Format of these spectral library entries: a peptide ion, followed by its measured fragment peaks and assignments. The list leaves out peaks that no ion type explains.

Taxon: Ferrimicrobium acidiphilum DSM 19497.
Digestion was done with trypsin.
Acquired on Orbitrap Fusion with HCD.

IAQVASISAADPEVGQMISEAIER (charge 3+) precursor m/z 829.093
1133.561   100.0 (y10);
704.357   78.2 (y6);
817.442   70.0 (y7);
948.483   43.4 (y8);
729.865   40.6 (y13^2);
665.397   26.7 (b7-H2O);
1027.543   24.2 (b11);
1458.724   24.0 (y13);
1076.540   22.4 (y9);
1232.634   18.6 (y11);
617.323   18.3 (y5);
313.186   17.5 (b3);
227.101   16.7 (int PE);
1253.641   14.1 (b13);
570.324   13.5 (b6);
488.281   13.2 (y4);
912.510   13.1 (b10);
552.314   11.7 (b6-H2O);
304.161   10.3 (y2);
483.291   9.7 (b5);
823.463   9.4 (b9-H2O);
683.406   8.9 (b7);
1116.536   7.9 (y10-NH3);
752.431   7.5 (b8-H2O);
326.170   7.5 (int PEV);
770.438   7.4 (b8);
417.245   7.2 (y3);
342.127   7.0 (int DPE);
412.252   7.0 (b4);
175.117   6.8 (y1);
1361.688   6.7 (y12);
511.250   6.4 (int PEVGQ);
841.478   6.3 (b9);
1574.763   6.2 (y14 13C);
894.494   5.8 (b10-H2O);
721.356   5.6 (y13-NH3^2);
1573.754   5.4 (y14);
370.206   5.3 (int AQVA);
285.154   5.2 (int VGQ);
299.170   4.8 (int AQV);
1235.613   4.7 (b13-H2O);
799.433   4.5 (y7-H2O);
345.139   4.4 (int SAAD);
186.087   4.3 (int GQ);
1009.540   4.3 (b11-H2O);
720.870   4.2 (y13-H2O^2);
529.769   4.0 (y9-H2O^2)
P(correct): 99%

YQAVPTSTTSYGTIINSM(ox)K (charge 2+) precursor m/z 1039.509
1616.785   100.0 (y15);
363.166   78.3 (b3);
1552.785   46.1 (y15-CH4SO);
292.129   45.5 (b2);
808.899   21.0 (y15^2);
434.240   12.8 (a4);
462.237   12.7 (b4);
879.463   10.0 (y8);
608.309   9.5 (y5);
1598.779   8.4 (y15-H2O);
1418.688   7.8 (y13);
1129.553   6.9 (y10);
1331.655   5.9 (y12);
1042.523   5.5 (y9);
1230.604   5.0 (y11);
495.225   5.0 (y4);
815.464   4.1 (y8-CH4SO);
777.395   3.8 (y15-CH4SO^2 13C);
1786.898   3.7 (y17);
1354.685   3.6 (y13-CH4SO);
776.897   3.6 (y15-CH4SO^2);
858.435   3.6 (y16^2);
1519.723   3.2 (y14);
1065.555   3.1 (y10-CH4SO);
721.382   2.9 (y6);
275.104   2.8 (b2-NH3);
299.172   2.5 (int QAV);
1715.866   2.3 (y16);
445.212   2.0 (b4-NH3);
381.178   2.0 (y3)
P(correct): 99%

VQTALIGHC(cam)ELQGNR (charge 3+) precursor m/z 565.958
734.871   100.0 (y13^2);
1070.478   25.1 (y9);
790.391   21.3 (y14-NH3^2);
716.370   20.9 (y6);
684.347   19.3 (y12^2);
676.347   19.3 (b12^2 13C);
228.134   18.2 (b2);
592.286   15.4 (y10^2);
675.843   13.5 (b12^2);
535.746   12.4 (y9^2);
876.401   12.2 (y7);
474.242   11.6 (y4);
211.107   10.1 (b2-NH3);
648.831   10.0 (y11^2);
507.234   9.0 (y8^2);
143.117   8.8 (int IG-CO);
726.364   8.7 (y13-NH3^2);
798.901   8.0 (y14^2);
546.275   7.3 (b10-H2O^2);
1013.461   7.1 (y8);
286.176   7.1 (int TAL);
1183.559   7.0 (y10);
698.364   6.8 (y6-H2O);
560.290   6.5 (p-H2O^3 13C);
559.956   5.2 (p-H2O^3);
171.112   5.0 (int IG)
P(correct): 99%

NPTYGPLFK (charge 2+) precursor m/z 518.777
561.341   100.0 (y5);
724.404   76.6 (y6);
825.452   65.6 (y7);
461.756   54.3 (y8^2);
294.181   41.7 (y2);
504.319   39.8 (y4);
147.113   22.1 (y1);
212.103   21.8 (b2);
195.076   18.3 (b2-NH3);
129.102   11.0 (y1-H2O);
120.081   10.4 (imm(F));
130.086   10.0 (y1-NH3);
199.108   10.0 (int PT);
184.108   9.9 (a2);
807.443   9.8 (y7-H2O);
922.498   9.5 (y8);
171.113   9.4 (int PT-CO);
404.226   9.4 (y7-H2O^2);
295.141   9.2 (b3-H2O);
136.076   6.6 (imm(Y));
296.124   6.6 (b3-NH3);
313.152   6.5 (b3);
509.772   6.5 (p-H2O^2);
407.265   6.0 (y3);
183.149   5.8 (int PL-CO);
268.165   5.8 (int GPL);
276.171   5.6 (y2-H2O);
211.144   3.4 (int PL);
415.233   3.3 (int GPLF);
452.750   3.3 (y8-H2O^2);
358.213   3.3 (int PLF);
629.327   3.2 (int PTYGPL)
P(correct): 99%